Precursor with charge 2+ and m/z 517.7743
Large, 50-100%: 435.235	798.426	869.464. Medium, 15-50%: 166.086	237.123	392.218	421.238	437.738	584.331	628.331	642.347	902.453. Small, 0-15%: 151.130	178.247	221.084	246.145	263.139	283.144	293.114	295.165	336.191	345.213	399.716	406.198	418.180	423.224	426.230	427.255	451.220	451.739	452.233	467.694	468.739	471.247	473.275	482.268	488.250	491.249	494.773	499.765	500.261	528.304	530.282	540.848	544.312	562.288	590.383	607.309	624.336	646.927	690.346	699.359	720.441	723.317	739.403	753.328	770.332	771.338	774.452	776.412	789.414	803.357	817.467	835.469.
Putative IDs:
1. GRWALDVAF [0.99]
Modified residues: none
Monoisotopic mass: 1033.5345 Da
Explained intensity: 50%
Bond coverage: 5 of 8
From protein: Solute carrier family 35 member C2 (SLC35C2, Q9NQQ7)
Protein positions: 2-10
Species: Homo sapiens
Observed mass: 1033.534 Da
Order taken from the database: G1-A4
Marked peaks:
* 166.086 = y1
* 237.123 = y2
* 336.191 = y3
* 399.716 = b7²⁺
* 426.230 = b8-H2O²⁺
* 435.235 = b8²⁺
* 451.220 = y4
* 471.247 = b4
* 584.331 = b5
* 699.359 = b6
* 798.426 = b7
* 869.464 = b8
Probable co-eluting peptide: ALLETNPYL, charge 2, m/z 517.28; its peaks: y2 295.165, y3 392.218, b4 427.255, b5 528.304, y5 607.309, b6 642.347, b7 739.403

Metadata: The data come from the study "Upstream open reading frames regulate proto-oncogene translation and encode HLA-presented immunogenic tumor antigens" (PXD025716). This one is from Homo sapiens. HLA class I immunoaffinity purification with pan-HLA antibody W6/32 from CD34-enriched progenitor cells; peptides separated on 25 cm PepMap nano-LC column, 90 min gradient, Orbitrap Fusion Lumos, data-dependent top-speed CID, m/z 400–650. Sample conditions: material: CD34-enriched hematopoietic progenitor cells from mobilized blood; clinical group: benign (no hematological malignancy); extract: HLA class I peptides (W6/32 immunoaffinity); method: nano-LC-MS/MS, Orbitrap Fusion Lumos, CID, positive. Keep in mind that nobody digested this sample with a protease before measuring it. Fragmentation type: CID.